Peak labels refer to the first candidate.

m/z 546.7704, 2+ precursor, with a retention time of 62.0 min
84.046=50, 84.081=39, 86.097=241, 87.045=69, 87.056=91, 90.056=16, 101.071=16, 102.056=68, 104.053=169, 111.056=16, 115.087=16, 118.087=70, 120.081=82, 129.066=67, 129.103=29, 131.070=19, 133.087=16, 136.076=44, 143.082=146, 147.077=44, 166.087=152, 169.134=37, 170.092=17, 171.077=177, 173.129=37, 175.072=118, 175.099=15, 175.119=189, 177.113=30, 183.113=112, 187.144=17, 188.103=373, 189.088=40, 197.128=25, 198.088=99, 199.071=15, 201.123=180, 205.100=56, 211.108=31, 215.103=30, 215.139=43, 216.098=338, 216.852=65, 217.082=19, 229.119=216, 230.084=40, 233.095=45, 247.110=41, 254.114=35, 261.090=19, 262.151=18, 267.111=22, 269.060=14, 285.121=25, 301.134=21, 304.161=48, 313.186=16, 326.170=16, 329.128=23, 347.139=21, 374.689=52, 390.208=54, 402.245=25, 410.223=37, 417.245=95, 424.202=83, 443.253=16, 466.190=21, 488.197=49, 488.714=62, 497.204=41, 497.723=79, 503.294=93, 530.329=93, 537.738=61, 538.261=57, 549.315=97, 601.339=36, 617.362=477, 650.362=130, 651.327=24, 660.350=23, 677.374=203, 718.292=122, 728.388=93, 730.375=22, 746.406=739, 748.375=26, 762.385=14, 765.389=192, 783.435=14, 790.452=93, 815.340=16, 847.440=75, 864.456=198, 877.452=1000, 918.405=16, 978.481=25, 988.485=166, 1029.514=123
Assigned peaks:
84.046: imm(E-H2O)
86.097: imm(L/I)
87.056: a1
102.056: imm(E)
104.053: imm(M)
173.129: int. SL-CO
175.119: y1
183.113: int. SL-H2O
188.103: a2
189.088: int. ES-CO
198.088: b2-H2O
199.071: b2-NH3
201.123: int. SL
205.100: int. TM-CO
216.098: b2
217.082: int. ES
233.095: int. TM
261.090: int. ME
304.161: y2
329.128: b3-H2O
347.139: b3
417.245: y3
443.253: int. ESLL
530.329: y4
538.261: parent-NH3 2+
617.362: y5
728.388: y6-H2O
746.406: y6
877.452: y7
Candidate: NTMESLLER - 99%
PTMs: none; Calculated monoisotopic mass: 1091.5281 Da; Backbone bonds with an ion: 7 of 8; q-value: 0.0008; Source protein: Synaptobrevin homolog YKT6 (YKT6, O15498); Location: 155-163; Neutral mass: 1091.526 Da; Order not fixed by the main ion series: N1-T2

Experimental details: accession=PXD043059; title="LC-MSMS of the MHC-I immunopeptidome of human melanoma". The biological material was derived from Homo sapiens. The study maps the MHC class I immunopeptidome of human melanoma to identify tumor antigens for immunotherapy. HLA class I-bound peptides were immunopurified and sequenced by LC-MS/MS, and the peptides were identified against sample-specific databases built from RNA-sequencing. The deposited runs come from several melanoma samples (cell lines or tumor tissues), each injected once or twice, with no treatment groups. Sample details: extract: MHC class I immunoprecipitated peptides. Enzyme field: none; sample not digested. Note that the instrument was orbitrap.